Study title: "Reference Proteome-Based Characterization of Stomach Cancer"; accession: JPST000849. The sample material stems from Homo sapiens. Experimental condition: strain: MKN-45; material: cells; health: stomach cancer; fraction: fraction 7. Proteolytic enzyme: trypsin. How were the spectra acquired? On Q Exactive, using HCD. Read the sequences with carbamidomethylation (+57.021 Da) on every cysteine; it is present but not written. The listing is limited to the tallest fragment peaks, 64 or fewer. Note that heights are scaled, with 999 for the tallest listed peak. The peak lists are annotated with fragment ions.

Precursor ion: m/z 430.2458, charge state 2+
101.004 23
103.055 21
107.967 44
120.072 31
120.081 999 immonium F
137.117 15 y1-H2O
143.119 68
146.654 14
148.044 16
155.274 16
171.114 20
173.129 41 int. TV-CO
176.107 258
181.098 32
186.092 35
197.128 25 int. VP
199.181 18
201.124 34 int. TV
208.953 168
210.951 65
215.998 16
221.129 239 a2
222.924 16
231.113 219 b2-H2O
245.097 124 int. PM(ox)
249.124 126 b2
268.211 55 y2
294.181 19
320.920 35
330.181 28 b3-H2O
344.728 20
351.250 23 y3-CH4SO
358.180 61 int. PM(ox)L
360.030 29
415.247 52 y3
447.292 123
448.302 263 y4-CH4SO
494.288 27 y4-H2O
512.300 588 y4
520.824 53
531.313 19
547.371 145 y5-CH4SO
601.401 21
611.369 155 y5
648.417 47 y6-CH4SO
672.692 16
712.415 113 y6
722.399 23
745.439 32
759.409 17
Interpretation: FTVPM(ox)LK(+8) (0.99)
Precursor mass error: +0.7 ppm
Matched intensity: 73%
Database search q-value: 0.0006
Organism: Homo sapiens
Stretches of unproven order: L6-K7